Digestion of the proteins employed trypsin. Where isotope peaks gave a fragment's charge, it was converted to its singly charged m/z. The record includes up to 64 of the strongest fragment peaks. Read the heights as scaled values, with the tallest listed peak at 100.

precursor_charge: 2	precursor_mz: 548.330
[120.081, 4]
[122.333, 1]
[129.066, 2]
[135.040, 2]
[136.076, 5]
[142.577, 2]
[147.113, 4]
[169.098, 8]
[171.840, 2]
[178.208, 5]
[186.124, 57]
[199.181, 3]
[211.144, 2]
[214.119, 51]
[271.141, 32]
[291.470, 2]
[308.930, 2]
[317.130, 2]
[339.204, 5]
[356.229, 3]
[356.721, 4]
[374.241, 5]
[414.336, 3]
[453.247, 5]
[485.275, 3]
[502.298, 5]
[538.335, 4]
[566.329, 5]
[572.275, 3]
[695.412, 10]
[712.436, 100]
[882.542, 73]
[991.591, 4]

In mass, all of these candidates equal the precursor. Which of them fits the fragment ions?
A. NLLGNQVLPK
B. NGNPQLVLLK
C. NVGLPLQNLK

C, peptide NVGLPLQNLK. Ion types: b and y; matched: 1 for A, 1 for B and 8 for C.

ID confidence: very strong, 99%
Fragment matches:
y1: 147.113
a2: 186.124
LP internal: 211.144
b2: 214.119
b3: 271.141
PLQ internal: 339.204
y3-18: 356.229
y6^2: 356.721
y3: 374.241
PLQN internal: 453.247
y4-17: 485.275
y4: 502.298
PLQNL internal: 566.329
y6-17: 695.412
y6: 712.436
y8: 882.542